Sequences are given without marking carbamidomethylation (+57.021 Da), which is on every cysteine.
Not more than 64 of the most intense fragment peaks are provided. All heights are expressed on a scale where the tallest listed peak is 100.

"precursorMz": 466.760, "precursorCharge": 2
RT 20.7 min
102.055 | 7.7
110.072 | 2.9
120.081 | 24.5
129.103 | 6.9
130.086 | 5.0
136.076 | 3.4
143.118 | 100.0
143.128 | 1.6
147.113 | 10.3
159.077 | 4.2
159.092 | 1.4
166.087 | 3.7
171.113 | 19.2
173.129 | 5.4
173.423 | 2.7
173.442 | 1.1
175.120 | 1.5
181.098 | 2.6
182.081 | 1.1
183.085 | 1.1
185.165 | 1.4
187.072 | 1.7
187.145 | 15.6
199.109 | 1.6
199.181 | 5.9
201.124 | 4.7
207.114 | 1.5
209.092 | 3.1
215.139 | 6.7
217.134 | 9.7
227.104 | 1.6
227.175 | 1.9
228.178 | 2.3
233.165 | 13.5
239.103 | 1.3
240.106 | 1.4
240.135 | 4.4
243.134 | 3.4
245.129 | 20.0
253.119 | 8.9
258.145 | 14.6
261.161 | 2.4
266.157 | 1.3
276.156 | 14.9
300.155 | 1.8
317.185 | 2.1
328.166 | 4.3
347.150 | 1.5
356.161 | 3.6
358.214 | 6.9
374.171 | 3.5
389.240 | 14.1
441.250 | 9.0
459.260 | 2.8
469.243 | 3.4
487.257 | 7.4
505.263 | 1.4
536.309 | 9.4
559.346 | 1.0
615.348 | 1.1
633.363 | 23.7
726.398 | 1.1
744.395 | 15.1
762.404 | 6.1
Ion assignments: 143.118: a2; 120.081: F immonium; 633.363: y5; 245.129: int PF; 171.113: b2; 744.395: y6-H2O; 276.156: y2; 258.145: y2-H2O; 389.240: y3; 233.165: int FI-CO; 147.113: y1; 217.134: int PF-CO; 536.309: y4; 102.055: E immonium; 487.257: int IEPF; 358.214: int PFI; 129.103: y1-H2O; 215.139: int IE-CO; 762.404: y6; 130.086: y1-NH3; 356.161: int EPF-H2O; 374.171: int EPF; 243.134: int IE; 209.092: int EP-H2O; 261.161: int FI; 317.185: y5++; 300.155: b3; 227.104: int EP; 199.109: int EP-CO; 615.348: y5-H2O
Peptide call: GIEPFIEK
Est. probability: 99%
Molecular formula: C44H69N9O13
Calculated mass: 931.5015 Da
Matched intensity: 77%
Backbone bonds with an ion: 6 of 7
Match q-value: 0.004
Observed mass: 931.505 Da
Residues the ladder does not order: G1-I2

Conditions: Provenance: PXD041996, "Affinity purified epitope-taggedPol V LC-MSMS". Organism: Arabidopsis thaliana. The sample: strain: T87 cell line; material: cultured cells; genotype: stably expressing 3xFLAG-10xHis-NRPE1 and GFP; extract: anti-FLAG affinity purified Pol V complex; medium: JPL3 medium. Proteolysis: trypsin. Instrument and fragmentation method: Q Exactive, HCD.